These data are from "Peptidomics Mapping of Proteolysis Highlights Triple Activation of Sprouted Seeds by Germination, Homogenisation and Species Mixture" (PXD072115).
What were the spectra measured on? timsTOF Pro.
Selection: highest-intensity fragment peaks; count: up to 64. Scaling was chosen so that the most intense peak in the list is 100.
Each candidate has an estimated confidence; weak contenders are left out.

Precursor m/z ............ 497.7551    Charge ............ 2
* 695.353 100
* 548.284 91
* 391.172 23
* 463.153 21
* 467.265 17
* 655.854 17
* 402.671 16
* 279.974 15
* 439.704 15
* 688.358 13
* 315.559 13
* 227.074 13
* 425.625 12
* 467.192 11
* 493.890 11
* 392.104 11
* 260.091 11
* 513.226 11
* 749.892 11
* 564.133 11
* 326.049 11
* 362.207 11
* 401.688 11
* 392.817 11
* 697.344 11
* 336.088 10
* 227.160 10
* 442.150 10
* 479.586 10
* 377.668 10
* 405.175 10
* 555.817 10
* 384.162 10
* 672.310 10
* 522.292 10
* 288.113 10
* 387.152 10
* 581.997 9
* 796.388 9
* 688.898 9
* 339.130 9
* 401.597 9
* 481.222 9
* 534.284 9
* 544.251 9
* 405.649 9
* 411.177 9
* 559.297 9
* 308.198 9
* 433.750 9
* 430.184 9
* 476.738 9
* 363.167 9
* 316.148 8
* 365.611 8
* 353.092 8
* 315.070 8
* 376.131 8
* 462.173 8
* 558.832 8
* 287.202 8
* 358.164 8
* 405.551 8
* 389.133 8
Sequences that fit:
* EGLFWGASK [fair, 75%]
Measured neutral mass: 993.496 Da
Peak assignments: 362.207 is y4, 548.284 is y5, 695.353 is y6, 672.310 is b6-H2O